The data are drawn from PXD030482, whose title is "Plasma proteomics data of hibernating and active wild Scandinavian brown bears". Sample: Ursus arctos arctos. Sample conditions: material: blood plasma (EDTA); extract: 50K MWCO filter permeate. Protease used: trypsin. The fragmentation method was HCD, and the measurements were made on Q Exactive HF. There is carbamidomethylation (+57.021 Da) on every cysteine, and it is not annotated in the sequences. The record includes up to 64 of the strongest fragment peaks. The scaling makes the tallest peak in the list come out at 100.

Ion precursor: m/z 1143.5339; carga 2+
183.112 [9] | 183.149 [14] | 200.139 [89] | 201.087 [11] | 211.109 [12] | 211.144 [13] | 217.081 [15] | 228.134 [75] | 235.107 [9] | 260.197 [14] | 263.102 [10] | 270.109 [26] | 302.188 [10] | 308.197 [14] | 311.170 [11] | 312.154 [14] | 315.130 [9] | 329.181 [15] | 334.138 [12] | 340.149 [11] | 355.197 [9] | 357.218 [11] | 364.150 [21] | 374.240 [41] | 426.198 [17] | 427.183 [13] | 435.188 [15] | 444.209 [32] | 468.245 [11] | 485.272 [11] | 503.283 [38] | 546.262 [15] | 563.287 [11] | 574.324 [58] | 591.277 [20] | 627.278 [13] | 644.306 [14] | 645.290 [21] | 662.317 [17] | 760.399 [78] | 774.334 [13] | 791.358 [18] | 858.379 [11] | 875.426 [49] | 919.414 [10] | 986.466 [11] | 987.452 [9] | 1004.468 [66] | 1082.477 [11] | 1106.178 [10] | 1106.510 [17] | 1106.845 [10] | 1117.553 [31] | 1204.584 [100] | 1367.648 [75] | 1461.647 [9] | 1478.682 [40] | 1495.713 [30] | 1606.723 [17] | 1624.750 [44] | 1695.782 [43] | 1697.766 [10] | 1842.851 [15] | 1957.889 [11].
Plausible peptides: {"NLTDFAEQYSIEDWAENLK": 0.99}
Modified residues: none
Intensity explained: 83%
Precursor neutral mass: 2285.053 Da
Peak assignments: a2 = 200.139, internal AE = 201.087, b2-NH3 = 211.109, internal TD = 217.081, b2 = 228.134, internal DF-CO = 235.107, y2 = 260.197, internal DF = 263.102, b3-H2O = 311.170, b3-NH3 = 312.154, internal AEN = 315.130, b3 = 329.181, internal DFA = 334.138, internal TDF = 364.150, y3 = 374.240, b4-H2O = 426.198, b4-NH3 = 427.183, internal TDFA = 435.188, b4 = 444.209, y4-H2O = 485.272, y4 = 503.283, y5 = 574.324, b5 = 591.277, b6-H2O = 644.306, b6-NH3 = 645.290, b6 = 662.317, y6 = 760.399, b7-NH3 = 774.334, b7 = 791.358, y7 = 875.426, b8 = 919.414, y8-H2O = 986.466, y8 = 1004.468, b9 = 1082.477, y9 = 1117.553, y10 = 1204.584, y11 = 1367.648, y12-NH3 = 1478.682, y12 = 1495.713, y13 = 1624.750, y14 = 1695.782, y15 = 1842.851, y16 = 1957.889